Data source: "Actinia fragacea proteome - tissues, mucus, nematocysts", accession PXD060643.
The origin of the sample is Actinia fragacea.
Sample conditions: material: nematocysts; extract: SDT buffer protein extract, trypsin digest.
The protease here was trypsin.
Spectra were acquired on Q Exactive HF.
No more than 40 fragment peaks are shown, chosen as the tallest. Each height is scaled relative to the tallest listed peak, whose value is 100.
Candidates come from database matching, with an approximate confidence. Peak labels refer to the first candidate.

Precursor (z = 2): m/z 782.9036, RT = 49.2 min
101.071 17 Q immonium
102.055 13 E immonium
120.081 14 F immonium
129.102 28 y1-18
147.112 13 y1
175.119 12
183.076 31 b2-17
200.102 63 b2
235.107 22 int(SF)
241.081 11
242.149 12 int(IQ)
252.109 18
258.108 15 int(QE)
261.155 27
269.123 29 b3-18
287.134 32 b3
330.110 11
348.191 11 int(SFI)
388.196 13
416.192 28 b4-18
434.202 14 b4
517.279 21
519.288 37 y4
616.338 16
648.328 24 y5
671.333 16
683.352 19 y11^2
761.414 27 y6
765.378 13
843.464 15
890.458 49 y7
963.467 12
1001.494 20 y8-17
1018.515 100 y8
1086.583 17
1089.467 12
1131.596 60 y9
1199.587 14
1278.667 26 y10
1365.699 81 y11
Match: AQSFIQELESERK - 99%
Chemical formula: C67H109N19O24
Calculated monoisotopic mass: 1563.7893 Da
Error: +2.1 ppm
Cleavages seen: 9 of 12
Source protein: Gelsolin-like protein 1 isoform X1 (LOC116300252, A0A6P8IE70)
Location: 221-233
Neutral mass: 1563.793 Da
Residues the ladder does not order: A1-Q2, S10-R12